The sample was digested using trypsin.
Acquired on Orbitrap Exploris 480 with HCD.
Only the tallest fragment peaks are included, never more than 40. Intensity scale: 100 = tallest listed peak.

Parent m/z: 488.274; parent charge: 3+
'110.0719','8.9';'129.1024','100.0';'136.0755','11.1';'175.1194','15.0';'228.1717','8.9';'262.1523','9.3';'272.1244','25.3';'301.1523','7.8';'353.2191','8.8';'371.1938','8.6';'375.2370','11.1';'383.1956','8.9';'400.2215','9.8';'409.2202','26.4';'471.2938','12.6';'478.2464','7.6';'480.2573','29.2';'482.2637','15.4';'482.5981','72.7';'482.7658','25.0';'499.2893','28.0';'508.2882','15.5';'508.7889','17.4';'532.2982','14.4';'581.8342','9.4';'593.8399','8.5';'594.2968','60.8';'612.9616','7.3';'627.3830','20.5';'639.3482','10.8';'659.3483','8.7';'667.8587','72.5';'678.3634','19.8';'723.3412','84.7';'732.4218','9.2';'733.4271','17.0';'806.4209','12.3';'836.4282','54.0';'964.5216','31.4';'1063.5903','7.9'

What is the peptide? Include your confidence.
KGDVVKIENAFSR
Probability correct: 99%

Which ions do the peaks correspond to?
  175.12 y1
  262.15 y2
  409.22 y3
  480.26 y4
  594.30 y5
  723.34 y6
  836.43 y7
  964.52 y8
  482.77 y8++
  1063.59 y9
  532.30 y9++
  581.83 y10++
  639.35 y11++
  667.86 y12++
  301.15 b3
  400.22 b4
  499.29 b5
  627.38 b6
  659.35 y12-NH3++
  383.20 b4-NH3
  471.29 a5
  482.60 prec-NH3+++
  228.17 int(VK)
  272.12 int(GDV)
  371.19 int(GDVV)

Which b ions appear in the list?
b3, b4, b5 and b6.

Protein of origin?
Replication protein A (rpa, Q6LYF9, Methanococcus maripaludis), residues 128 to 140.

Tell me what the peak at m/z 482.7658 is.
The peak at m/z 482.7658 is y8++: the last 8 residues (KIENAFSR), charge 2+.

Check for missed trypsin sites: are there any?
The count is 2, after K1 and K6.